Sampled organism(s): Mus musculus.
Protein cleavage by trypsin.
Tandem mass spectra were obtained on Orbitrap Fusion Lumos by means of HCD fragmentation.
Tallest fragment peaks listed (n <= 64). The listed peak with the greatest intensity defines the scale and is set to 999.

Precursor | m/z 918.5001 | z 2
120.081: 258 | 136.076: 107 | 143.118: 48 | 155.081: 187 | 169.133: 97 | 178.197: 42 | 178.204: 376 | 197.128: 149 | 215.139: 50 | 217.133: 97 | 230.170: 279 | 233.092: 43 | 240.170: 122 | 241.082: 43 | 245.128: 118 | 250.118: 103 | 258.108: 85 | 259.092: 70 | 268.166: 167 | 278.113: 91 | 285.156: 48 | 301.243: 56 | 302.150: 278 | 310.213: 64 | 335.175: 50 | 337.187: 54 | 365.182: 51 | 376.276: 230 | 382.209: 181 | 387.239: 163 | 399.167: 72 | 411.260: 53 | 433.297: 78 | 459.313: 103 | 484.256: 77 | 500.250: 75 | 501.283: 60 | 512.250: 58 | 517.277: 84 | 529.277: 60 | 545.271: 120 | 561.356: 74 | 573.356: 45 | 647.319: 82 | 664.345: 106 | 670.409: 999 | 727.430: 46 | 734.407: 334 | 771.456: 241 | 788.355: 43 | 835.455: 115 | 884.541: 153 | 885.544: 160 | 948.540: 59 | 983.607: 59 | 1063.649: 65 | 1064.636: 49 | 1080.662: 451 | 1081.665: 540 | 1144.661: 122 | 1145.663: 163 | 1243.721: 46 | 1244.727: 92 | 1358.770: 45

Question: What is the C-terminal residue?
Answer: Lysine, K.

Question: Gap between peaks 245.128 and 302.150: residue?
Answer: The interval measures 57.022 and matches glycine (G), residue mass 57.021.

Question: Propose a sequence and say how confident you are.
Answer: FPGINYPVLTPNM[+15.9949]K[+229.1629] - 0.95

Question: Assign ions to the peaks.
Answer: [(376.28, "y1"), (734.41, "y4"), (835.46, "y5"), (948.54, "y6"), (1144.66, "y8"), (245.13, "b2"), (302.15, "b3"), (529.28, "b5"), (459.31, "y2-CH4SO"), (573.36, "y3-CH4SO"), (670.41, "y4-CH4SO"), (771.46, "y5-CH4SO"), (884.54, "y6-CH4SO"), (983.61, "y7-CH4SO"), (1080.66, "y8-CH4SO"), (1243.72, "y9-CH4SO"), (512.25, "b5-NH3"), (217.13, "a2"), (501.28, "a5"), (268.17, "int PGI"), (285.16, "int GIN"), (310.21, "int PVL"), (382.21, "int PGIN"), (411.26, "int PVLT"), (545.27, "int PGINY"), (120.08, "imm F"), (136.08, "imm Y"), (230.17, "cleaved tag"), (885.54, "y6-CH4SO isotope"), (1081.67, "y8-CH4SO isotope"), (1145.66, "y8 isotope")]